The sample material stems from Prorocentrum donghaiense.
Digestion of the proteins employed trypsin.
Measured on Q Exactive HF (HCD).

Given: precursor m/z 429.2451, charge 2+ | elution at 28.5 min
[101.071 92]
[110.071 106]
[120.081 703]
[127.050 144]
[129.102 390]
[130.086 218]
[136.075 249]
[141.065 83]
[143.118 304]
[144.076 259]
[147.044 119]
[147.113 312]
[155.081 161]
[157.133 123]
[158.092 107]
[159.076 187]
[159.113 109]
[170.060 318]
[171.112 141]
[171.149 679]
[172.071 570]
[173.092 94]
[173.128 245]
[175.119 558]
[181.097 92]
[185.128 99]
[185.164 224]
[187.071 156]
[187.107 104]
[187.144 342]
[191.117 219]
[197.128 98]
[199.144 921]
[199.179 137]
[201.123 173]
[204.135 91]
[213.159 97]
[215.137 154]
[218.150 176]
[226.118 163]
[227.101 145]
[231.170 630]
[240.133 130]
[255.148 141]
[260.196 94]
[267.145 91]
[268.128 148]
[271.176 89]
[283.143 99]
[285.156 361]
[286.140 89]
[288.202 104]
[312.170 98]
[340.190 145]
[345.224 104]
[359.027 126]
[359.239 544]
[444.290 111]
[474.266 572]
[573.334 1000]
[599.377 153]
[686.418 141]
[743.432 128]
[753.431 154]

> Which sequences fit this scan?
1. NGLVDALR, probability 99%

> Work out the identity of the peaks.
144.076: a2
158.092: y1-NH3
172.071: b2
175.119: y1
267.145: b3-H2O
268.128: b3-NH3
271.176: y2-NH3
285.156: b3
286.140: VDA internal
288.202: y2
359.239: y3
474.266: y4
573.334: y5
686.418: y6
743.432: y7

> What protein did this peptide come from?
FAD-binding domain-containing protein (PCOR1329_LOCUS85763, A0ABN9YGY2, Prorocentrum cordatum), residues 577 to 584; it is shared, with other genes numbering 2.

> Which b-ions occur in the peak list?
b2 and b3.